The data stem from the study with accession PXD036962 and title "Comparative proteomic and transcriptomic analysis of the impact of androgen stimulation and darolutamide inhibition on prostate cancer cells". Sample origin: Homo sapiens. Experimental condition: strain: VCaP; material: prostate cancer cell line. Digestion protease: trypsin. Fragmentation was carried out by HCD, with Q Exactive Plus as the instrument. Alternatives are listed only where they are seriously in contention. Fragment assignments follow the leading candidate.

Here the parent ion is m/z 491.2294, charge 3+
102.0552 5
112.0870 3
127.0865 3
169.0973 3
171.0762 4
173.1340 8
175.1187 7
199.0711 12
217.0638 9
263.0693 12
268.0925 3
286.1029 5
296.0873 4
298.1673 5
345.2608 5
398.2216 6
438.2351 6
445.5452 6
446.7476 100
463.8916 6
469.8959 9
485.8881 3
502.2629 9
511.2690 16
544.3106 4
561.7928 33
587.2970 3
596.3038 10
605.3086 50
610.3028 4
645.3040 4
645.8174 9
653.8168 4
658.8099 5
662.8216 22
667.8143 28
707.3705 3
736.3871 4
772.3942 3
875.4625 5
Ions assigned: 175.1187 is y1, 345.2608 is y2, 173.1340 is y2^2, 398.2216 is y6^2, 446.7476 is y7^2, 511.2690 is y8^2, 561.7928 is y9^2, 605.3086 is y10^2, 662.8216 is y11^2, 263.0693 is b2, 544.3106 is y4-17, 707.3705 is y5-17, 875.4625 is y7-17, 438.2351 is y7-17^2, 502.2629 is y8-18^2, 596.3038 is y10-18^2, 653.8168 is y11-18^2, 199.0711 is b2-64, 286.1029 is b3-64, 469.8959 is p-64^3, 169.0973 is int. PA, 102.0552 is immonium E, 112.0870 is immonium R-17
Proposed sequence: M[+15.9949]DSTEPAYSEK[+42.0470]R
Estimated confidence: 0.90
PTMs: oxidation on M1 and trimethylation on K11
Molecular formula: C61H98N16O24S
Share of listed intensity explained: 77%
Bond coverage: 8 of 11
From protein: Elongation factor 1-alpha 2 (EEF1A2, Q05639)
Taxon: Homo sapiens
Precursor neutral mass: 1470.666 Da